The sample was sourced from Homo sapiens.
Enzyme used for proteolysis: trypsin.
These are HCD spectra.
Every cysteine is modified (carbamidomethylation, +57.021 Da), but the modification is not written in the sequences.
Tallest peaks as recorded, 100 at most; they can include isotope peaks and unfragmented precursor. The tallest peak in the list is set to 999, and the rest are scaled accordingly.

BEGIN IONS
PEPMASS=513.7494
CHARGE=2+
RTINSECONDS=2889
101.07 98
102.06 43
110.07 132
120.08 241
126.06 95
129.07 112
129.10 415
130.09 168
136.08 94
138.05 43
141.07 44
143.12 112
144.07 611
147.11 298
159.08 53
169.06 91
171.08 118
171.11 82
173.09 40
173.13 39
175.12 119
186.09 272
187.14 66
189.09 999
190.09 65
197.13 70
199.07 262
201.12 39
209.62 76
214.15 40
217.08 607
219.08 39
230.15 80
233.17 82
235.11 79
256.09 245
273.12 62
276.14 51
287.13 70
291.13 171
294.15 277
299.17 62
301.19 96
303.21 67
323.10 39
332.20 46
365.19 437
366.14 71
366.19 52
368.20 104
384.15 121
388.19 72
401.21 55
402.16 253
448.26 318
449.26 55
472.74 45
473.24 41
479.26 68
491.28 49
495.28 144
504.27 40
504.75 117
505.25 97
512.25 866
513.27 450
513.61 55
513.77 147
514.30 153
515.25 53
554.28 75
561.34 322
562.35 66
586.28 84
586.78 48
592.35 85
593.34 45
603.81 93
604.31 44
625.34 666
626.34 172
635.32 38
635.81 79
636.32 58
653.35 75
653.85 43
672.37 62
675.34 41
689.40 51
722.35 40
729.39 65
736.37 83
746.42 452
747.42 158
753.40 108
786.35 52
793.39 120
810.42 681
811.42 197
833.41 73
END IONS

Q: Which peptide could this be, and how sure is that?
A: DTGQIFAM[Oxidation]K (confident)

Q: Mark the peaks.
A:
147.11 → y1
294.15 → y2
365.19 → y3
625.34 → y5
753.40 → y6
810.42 → y7
217.08 → b2
402.16 → b4
129.10 → y1-H2O
130.09 → y1-NH3
230.15 → y2-CH4SO
276.14 → y2-H2O
301.19 → y3-CH4SO
448.26 → y4-CH4SO
561.34 → y5-CH4SO
689.40 → y6-CH4SO
736.37 → y6-NH3
746.42 → y7-CH4SO
793.39 → y7-NH3
199.07 → b2-H2O
256.09 → b3-H2O
384.15 → b4-H2O
189.09 → a2
504.75 → parent-H2O 2+
141.07 → internal TG-H2O
159.08 → internal TG
186.09 → internal GQ
219.08 → internal AM[Oxidation]
287.13 → internal TGQ
299.17 → internal GQI
332.20 → internal IFA
101.07 → imm. Q
120.08 → imm. F
190.09 → a2 M+1
366.19 → y3 M+1
505.25 → parent-H2O 2+ M+1
562.35 → y5-CH4SO M+1
626.34 → y5 M+1
747.42 → y7-CH4SO M+1
811.42 → y7 M+1

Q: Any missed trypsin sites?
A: Zero missed sites.

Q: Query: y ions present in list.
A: y1, y2, y3, y5, y6 and y7.

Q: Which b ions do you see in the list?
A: b2 and b4.

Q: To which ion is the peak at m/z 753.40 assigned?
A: The ion at m/z 753.40 is y6, corresponding to the last 6 residues (QIFAMK), charge 1+.